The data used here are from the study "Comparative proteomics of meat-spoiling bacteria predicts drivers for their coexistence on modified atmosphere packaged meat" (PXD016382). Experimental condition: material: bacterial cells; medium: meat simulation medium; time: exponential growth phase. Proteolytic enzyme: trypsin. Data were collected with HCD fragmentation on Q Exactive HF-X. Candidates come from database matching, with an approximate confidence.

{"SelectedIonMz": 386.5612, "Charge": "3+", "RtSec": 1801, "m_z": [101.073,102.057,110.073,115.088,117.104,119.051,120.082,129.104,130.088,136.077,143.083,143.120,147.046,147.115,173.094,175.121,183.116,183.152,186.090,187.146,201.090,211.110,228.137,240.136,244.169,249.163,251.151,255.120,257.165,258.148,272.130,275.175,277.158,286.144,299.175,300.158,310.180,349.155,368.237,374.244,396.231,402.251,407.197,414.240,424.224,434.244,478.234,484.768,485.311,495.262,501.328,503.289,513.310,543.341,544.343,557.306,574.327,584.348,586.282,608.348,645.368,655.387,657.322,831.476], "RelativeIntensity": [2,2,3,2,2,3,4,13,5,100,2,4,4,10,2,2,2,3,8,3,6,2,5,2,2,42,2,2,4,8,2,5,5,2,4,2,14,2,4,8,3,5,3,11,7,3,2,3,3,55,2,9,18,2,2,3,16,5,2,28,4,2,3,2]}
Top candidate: KVADVAAEVQK, 99%
PTMs: none
Share of listed intensity explained: 28%
Backbone bonds with an ion: 7 of 10
Measured neutral mass: 1156.662 Da
Annotation:
147.115,y1
275.175,y2
374.244,y3
503.289,y4
574.327,y5
645.368,y6
414.240,b4
513.310,b5
584.348,b6
655.387,b7
129.104,y1-H2O
130.088,y1-NH3
257.165,y2-H2O
258.148,y2-NH3
557.306,y5-NH3
396.231,b4-H2O
485.311,a5
272.130,internal AAE
286.144,internal VAD
300.158,internal AEV
101.073,imm. Q
102.057,imm. E